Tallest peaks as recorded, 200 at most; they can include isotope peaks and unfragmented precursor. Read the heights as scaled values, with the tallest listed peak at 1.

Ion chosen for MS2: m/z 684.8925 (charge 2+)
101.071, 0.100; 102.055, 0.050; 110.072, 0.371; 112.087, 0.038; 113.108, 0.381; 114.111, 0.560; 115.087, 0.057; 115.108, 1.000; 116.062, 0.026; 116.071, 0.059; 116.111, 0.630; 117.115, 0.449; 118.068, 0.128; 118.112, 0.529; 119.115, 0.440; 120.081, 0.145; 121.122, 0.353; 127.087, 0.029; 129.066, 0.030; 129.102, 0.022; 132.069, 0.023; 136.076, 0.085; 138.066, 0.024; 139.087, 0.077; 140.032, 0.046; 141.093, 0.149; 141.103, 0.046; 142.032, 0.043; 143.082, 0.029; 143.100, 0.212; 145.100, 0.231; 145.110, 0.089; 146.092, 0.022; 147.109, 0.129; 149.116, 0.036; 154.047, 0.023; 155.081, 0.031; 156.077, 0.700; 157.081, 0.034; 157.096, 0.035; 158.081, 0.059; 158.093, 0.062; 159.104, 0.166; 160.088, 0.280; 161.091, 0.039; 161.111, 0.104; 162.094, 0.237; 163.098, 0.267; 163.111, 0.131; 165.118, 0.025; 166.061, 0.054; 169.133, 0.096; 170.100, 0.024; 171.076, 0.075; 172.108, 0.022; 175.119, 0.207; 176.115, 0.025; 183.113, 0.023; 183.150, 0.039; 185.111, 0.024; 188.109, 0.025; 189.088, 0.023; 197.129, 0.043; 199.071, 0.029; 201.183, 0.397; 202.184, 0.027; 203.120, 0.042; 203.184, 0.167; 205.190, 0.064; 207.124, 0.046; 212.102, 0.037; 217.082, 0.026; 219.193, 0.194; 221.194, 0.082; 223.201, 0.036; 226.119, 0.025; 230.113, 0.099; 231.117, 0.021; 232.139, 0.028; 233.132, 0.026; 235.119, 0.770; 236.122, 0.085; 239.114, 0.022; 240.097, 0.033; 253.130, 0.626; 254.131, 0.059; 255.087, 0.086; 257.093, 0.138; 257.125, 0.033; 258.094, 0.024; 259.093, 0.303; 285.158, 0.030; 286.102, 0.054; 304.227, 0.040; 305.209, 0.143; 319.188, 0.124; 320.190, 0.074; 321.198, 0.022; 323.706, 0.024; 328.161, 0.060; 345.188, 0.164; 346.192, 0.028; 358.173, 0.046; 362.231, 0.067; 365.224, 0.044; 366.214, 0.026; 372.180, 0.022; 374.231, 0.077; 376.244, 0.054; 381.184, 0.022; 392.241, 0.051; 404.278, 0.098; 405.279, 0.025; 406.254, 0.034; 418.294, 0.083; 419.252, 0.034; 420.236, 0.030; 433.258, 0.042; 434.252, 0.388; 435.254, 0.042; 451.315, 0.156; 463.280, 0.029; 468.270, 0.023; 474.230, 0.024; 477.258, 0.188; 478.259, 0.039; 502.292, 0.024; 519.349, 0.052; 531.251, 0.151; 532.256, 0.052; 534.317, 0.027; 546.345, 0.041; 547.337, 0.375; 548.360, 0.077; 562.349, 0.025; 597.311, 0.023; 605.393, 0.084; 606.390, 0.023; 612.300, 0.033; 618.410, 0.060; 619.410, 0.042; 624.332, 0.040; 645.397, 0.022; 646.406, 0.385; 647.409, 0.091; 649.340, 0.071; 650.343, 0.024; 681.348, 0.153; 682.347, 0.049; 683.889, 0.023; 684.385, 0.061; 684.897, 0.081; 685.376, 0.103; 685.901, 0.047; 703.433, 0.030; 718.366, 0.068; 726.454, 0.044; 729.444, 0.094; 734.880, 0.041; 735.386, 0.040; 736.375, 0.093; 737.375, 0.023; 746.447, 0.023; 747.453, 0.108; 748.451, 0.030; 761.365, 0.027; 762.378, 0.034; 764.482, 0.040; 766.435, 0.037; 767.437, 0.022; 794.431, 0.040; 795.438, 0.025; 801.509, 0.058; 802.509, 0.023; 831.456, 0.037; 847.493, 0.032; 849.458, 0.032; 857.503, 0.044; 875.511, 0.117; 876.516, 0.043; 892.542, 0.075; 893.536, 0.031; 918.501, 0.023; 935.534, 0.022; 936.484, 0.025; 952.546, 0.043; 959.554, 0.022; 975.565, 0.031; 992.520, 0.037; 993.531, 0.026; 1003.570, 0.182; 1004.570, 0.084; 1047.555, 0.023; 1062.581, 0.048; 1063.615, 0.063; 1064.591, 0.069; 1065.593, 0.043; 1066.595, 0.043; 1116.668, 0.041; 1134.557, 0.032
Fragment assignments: y1 156.08; y2 253.13; y3 366.21; y8 935.53; y8^2 468.27; b1 434.25; b2 547.34; b3 646.41; b4 747.45; b5 875.51; b6 1003.57; y1-18 138.07; y2-18 235.12; y8-17 918.50; b4-18 729.44; b5-18 857.50; a1 406.25; a2 519.35; a3 618.41; int. TQQ 358.17; immonium Q 101.07; immonium E 102.06; immonium H 110.07; reporter ion 113.11; reporter ion 114.11; reporter ion 115.11; reporter ion 116.11; reporter ion 117.12; reporter ion 118.11; reporter ion 119.12; reporter ion 121.12; y1 13C 157.08; y2-18 13C 236.12; y2 13C 254.13; b1 13C 435.25; a3 13C 619.41; b3 13C 647.41; b4 13C 748.45; b5 13C 876.52; b6 13C 1004.57
Candidate: [iTRAQ8plex]-ELVTQQLPH [0.99]
PTMs: an iTRAQ 8-plex tag on the N-terminus; Formula: C54[13C]7H101N16[15N]O18; Matched intensity: 48%; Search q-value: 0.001; Protein match: Protein S100-A13 (S100A13, Q99584); Protein positions: 40-48; Protein's organism: Homo sapiens; Neutral mass: 1367.770 Da; Specificity: one end was not made by the enzyme

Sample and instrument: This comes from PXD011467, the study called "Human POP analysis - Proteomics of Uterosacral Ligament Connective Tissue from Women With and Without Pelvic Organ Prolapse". Source species: Homo sapiens. The digestion used trypsin. The measurements were made on Q Exactive.